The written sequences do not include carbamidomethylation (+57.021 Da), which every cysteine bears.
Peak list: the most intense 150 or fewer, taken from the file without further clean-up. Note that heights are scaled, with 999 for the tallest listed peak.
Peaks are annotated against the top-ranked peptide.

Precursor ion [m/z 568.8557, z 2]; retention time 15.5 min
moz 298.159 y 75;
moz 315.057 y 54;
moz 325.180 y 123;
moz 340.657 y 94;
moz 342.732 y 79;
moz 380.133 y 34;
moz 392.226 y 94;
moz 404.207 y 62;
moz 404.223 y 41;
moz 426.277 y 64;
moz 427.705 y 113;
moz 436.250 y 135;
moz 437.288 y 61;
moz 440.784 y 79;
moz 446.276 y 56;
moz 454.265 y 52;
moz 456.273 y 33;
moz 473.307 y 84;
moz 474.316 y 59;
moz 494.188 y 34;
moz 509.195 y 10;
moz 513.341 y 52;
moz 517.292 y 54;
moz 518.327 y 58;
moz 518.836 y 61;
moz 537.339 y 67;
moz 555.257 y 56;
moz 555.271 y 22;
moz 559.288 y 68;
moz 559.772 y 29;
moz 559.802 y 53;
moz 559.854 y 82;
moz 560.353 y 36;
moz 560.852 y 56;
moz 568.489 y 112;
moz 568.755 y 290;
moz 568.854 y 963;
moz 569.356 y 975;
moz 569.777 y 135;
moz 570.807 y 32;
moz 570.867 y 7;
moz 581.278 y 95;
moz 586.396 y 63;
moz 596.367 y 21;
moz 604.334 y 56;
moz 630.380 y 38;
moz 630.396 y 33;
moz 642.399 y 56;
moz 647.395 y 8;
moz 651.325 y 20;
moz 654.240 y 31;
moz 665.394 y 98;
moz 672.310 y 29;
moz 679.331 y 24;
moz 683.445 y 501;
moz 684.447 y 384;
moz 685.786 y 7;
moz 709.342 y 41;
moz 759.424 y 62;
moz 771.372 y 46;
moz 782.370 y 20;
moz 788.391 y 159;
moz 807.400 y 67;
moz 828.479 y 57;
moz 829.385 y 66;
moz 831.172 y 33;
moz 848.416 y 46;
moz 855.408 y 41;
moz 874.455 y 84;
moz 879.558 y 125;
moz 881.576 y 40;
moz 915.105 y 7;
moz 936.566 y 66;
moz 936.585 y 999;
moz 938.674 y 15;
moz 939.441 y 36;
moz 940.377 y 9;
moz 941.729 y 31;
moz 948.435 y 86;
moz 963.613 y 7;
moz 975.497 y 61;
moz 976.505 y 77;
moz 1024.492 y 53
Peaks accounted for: y4+ (473.307), y5+ +L (586.396), y6+ +P (683.445), y8+ +PV (879.558), y9+ +G (936.585), y10++ +V (518.327), b5+ (454.265), y4-NH3+ (456.273), b5-H2O+ (436.250), precursor-H2O++ (559.854), precursor++ (568.854), internal-PLPTK (537.339), precursor-H2O++ M+1 (560.353), precursor++ M+1 (569.356), y6+ M+1 (684.447)
Peptide call: TVGPVPLPTKK (near certain)
Formula: C53H93N13O14; Backbone bonds with an ion: 6 of 10; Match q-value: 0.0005; Measured neutral mass: 1135.697 Da; Residues the ladder does not order: P4-V5, P8-K11

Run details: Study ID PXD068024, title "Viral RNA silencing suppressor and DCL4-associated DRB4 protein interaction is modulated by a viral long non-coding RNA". The sample comes from Nicotiana benthamiana. Agroinfiltrated leaves; biotin 200 µM for 6 h; RIPA lysis, desalting, streptavidin bead enrichment, on-bead trypsin digestion; nanoElute 2 with timsTOF Pro 2, DDA. Anti-Flag immunoprecipitation runs on Q Exactive Plus. Conditions of this sample: material: leaf; treatment: TurboID-EYFP-p14 (bait); extract: streptavidin enrichment of biotinylated proteins; dose: 200 µM biotin; time: 40 h post-infiltration plus 6 h biotin; method: timsTOF Pro 2, DDA. Peptides were produced with trypsin as the protease.